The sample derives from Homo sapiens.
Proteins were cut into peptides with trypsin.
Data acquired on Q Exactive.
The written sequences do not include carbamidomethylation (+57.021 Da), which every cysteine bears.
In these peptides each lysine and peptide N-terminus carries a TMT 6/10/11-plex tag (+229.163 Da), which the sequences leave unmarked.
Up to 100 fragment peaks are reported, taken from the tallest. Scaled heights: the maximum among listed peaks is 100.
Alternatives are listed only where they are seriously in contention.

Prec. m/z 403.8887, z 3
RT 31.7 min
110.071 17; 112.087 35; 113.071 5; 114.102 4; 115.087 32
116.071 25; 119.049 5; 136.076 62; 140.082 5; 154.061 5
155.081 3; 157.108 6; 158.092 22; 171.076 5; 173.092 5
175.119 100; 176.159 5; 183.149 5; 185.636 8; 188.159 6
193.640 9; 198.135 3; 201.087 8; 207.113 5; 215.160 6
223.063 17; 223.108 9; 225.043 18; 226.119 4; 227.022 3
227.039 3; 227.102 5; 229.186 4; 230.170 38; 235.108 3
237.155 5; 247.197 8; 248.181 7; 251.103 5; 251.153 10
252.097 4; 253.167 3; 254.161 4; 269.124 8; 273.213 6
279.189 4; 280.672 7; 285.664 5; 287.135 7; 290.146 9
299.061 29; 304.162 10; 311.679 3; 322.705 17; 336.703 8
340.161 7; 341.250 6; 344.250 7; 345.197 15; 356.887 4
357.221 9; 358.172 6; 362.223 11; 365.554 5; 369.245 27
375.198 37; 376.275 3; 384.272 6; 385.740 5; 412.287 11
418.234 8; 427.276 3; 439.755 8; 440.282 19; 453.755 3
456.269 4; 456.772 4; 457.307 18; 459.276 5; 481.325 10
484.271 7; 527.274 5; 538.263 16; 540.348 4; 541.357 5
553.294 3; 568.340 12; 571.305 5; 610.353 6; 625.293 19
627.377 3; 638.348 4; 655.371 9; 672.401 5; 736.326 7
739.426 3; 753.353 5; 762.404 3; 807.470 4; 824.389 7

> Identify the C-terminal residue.
Arginine, i.e. R.

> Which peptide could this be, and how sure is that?
RAQSYAER
Estimated confidence: 99%

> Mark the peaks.
y1 (175.119), y2 (304.162), y3 (375.198), y4 (538.263), y5 (625.293), y6 (753.353), y7 (824.389), b1^2 (193.640), b2 (457.307), b4 (672.401), b4^2 (336.703), b5^2 (418.234), b6^2 (453.755), y1-H2O (157.108), y1-NH3 (158.092), y2-NH3 (287.135), y3-NH3 (358.172), y6-NH3 (736.326), b2-NH3 (440.282), b3-NH3 (568.340), b4-NH3 (655.371), immonium R-NH3 (112.087), immonium Y (136.076), whole tag (230.170)